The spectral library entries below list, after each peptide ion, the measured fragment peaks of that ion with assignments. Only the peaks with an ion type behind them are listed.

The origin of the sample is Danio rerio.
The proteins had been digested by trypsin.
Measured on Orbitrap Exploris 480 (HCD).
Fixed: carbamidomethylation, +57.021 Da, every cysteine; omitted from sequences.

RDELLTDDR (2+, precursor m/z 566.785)
112.087 : 5 [imm R-NH3]
157.109 : 5 [y1-H2O]
158.093 : 5 [y1-NH3]
175.119 : 49 [y1]
215.140 : 4 [int. LT]
217.081 : 3 [int. TD]
255.109 : 4 [b2-NH3]
272.136 : 7 [b2]
273.120 : 6 [y2-NH3]
290.146 : 100 [y2]
401.178 : 5 [b3]
506.217 : 4 [y4]
514.264 : 8 [b4]
557.778 : 8 [p-H2O^2+]
558.272 : 34 [p-NH3^2+]
619.307 : 4 [y5]
627.351 : 8 [b5]
728.404 : 7 [b6]
732.392 : 7 [y6]
826.394 : 13 [b7-NH3]
843.421 : 84 [b7]
861.435 : 8 [y7]
941.421 : 4 [b8-NH3]
958.449 : 28 [b8]
976.465 : 14 [y8]
Certainty: confident

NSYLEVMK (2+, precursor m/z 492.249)
129.102 : 44 [y1-H2O]
130.086 : 25 [y1-NH3]
136.076 : 62 [imm Y]
147.113 : 48 [y1]
174.087 : 45 [a2]
202.082 : 37 [b2]
278.154 : 41 [y2]
342.203 : 19 [int. LEV]
377.222 : 35 [y3]
406.199 : 25 [int. YLE]
488.256 : 14 [y4-H2O]
505.268 : 8 [int. YLEV]
506.265 : 58 [y4]
619.348 : 100 [y5]
782.412 : 52 [y6]
869.442 : 21 [y7]
Certainty: confident

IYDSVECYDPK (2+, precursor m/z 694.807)
129.102 : 83 [y1-H2O]
136.076 : 100 [imm Y]
147.113 : 16 [y1]
226.155 : 11 [y2-H2O]
244.166 : 85 [y2]
249.160 : 65 [a2]
277.155 : 19 [b2]
284.127 : 12 [int. DSV-H2O]
302.136 : 16 [int. DSV]
366.132 : 11 [int. YDS]
392.179 : 10 [b3]
461.206 : 13 [b4-H2O]
568.172 : 11 [int. ECYD]
682.289 : 13 [y5]
811.334 : 31 [y6]
997.433 : 29 [y8]
1112.458 : 55 [y9]
1275.536 : 22 [y10]
Certainty: confident

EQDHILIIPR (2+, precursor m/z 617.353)
110.072 : 28 [imm H]
175.120 : 27 [y1]
240.100 : 17 [b2-H2O]
258.109 : 15 [b2]
272.172 : 25 [y2]
355.126 : 26 [b3-H2O]
373.136 : 22 [b3]
381.150 : 33 [int. QDH]
385.256 : 25 [y3]
492.185 : 18 [b4-H2O]
498.344 : 36 [y4]
510.194 : 16 [b4]
608.349 : 47 [p-H2O^2+]
611.425 : 100 [y5]
623.281 : 16 [b5]
718.352 : 17 [b6-H2O]
724.505 : 54 [y6]
861.569 : 20 [y7]
976.602 : 18 [y8]
Certainty: confident

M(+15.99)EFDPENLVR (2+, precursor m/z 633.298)
120.081 : 26 [imm F]
175.120 : 17 [y1]
213.089 : 6 [b2-CH4SO]
249.091 : 20 [a2]
259.075 : 7 [b2-H2O]
277.086 : 18 [b2]
364.208 : 8 [y6^2+]
424.152 : 10 [b3]
501.311 : 8 [y4]
630.354 : 7 [y5]
727.410 : 100 [y6]
842.436 : 23 [y7]
989.516 : 24 [y8]
1118.566 : 9 [y9]
Certainty: confident

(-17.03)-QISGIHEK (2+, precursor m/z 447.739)
110.071 : 37 [imm H]
129.102 : 33 [y1-H2O]
130.086 : 13 [y1-NH3]
147.113 : 19 [y1]
173.129 : 7 [int. IS-CO]
197.129 : 100 [a2]
201.124 : 9 [int. IS]
225.124 : 11 [b2]
258.145 : 17 [y2-H2O]
267.109 : 17 [int. HE]
276.157 : 14 [y2]
292.164 : 10 [y5^2+]
294.146 : 9 [b3-H2O]
308.173 : 8 [int. GIH]
312.156 : 11 [b3]
335.680 : 40 [y6^2+]
351.167 : 11 [b4-H2O]
369.179 : 8 [b4]
395.204 : 18 [y3-H2O]
413.215 : 51 [y3]
438.733 : 7 [p-H2O^2+]
526.300 : 13 [y4]
565.311 : 6 [y5-H2O]
583.321 : 41 [y5]
619.321 : 9 [b6]
652.342 : 10 [y6-H2O]
653.331 : 5 [y6-NH3]
670.352 : 78 [y6]
Certainty: confident